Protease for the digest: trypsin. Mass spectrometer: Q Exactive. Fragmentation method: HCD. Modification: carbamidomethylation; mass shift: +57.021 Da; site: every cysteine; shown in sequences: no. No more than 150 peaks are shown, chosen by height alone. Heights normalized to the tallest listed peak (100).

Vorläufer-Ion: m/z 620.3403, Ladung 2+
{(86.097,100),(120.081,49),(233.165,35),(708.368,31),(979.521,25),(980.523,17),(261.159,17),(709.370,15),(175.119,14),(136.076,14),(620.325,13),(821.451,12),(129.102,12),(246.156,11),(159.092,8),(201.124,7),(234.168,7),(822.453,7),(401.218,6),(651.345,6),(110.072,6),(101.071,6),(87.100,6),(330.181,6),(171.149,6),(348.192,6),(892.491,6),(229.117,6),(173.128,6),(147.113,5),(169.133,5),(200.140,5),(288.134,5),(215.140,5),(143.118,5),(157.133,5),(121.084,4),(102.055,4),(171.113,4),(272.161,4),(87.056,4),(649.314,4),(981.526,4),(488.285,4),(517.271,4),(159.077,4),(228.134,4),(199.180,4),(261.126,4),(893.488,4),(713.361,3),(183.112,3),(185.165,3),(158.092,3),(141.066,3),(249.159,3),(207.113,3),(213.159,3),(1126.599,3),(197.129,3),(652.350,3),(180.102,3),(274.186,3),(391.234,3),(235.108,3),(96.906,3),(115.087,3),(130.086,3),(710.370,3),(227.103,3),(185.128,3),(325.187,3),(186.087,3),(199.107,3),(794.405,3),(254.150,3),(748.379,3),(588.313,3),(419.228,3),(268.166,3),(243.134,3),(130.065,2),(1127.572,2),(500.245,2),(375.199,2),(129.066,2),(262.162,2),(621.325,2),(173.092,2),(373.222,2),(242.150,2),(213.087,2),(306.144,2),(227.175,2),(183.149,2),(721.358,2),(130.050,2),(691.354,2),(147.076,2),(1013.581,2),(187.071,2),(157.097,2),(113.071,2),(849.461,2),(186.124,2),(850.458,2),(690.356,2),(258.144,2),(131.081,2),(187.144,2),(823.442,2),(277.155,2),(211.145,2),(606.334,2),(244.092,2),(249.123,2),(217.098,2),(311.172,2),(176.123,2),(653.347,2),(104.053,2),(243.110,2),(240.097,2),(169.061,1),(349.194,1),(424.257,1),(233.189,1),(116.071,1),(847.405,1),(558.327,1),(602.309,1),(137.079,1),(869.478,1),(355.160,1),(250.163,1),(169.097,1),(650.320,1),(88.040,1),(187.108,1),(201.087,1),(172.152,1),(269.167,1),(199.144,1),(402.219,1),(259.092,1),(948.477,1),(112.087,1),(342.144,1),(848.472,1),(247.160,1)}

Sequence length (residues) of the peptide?
Its length is 11 residues.

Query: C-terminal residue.
Arginine [R].

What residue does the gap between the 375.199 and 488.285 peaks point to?
The step is 113.086; leucine or isoleucine (L/I) has residue mass 113.084 and matches it.

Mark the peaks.
175.119 y1 +R | 246.156 y2 +A | 375.199 y3 +E | 488.285 y4 +L | 651.345 y5 +Y | 708.368 y6 +G | 821.451 y7 +I | 892.491 y8 +A | 979.521 y9 +S | 1126.599 y10 +F | 261.159 b2 +IF | 348.192 b3 +S | 419.228 b4 +A | 158.092 y1-NH3 | 690.356 y6-H2O | 330.181 b3-H2O | 401.218 b4-H2O | 233.165 a2 | 391.234 a4 | 131.081 SA-CO internal | 141.066 SA-H2O internal | 143.118 IG-CO internal | 157.133 AI-CO internal | 159.077 SA internal | 171.113 IG internal | 173.092 EA-CO internal | 185.128 AI internal | 201.087 EA internal | 207.113 FS-CO internal | 215.140 LE-CO internal | 217.098 FS-H2O internal | 235.108 FS internal | 242.150 AIG internal | 243.134 LE internal | 249.159 YL-CO internal | 254.150 SAI-H2O internal | 272.161 SAI internal | 277.155 YL internal | 288.134 FSA-H2O internal | 306.144 FSA internal | 86.097 L/I immonium | 102.055 E immonium | 112.087 R-NH3 immonium | 120.081 F immonium | 136.076 Y immonium | 87.100 L/I immonium isotope | 121.084 F immonium isotope | 137.079 Y immonium isotope | 176.123 y1 isotope | 234.168 a2 isotope | 247.160 y2 isotope | 250.163 YL-CO internal isotope | 262.162 b2 isotope | 349.194 b3 isotope | 402.219 b4-H2O isotope | 652.350 y5 isotope | 709.370 y6 isotope | 710.370 y6 2nd isotope | 822.453 y7 isotope | 893.488 y8 isotope | 980.523 y9 isotope | 981.526 y9 2nd isotope

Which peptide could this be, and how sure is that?
#1 IFSAIGYLEAR | 0.99

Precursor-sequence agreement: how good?
The error is +0.1 ppm, given a calculated m/z of 620.3402.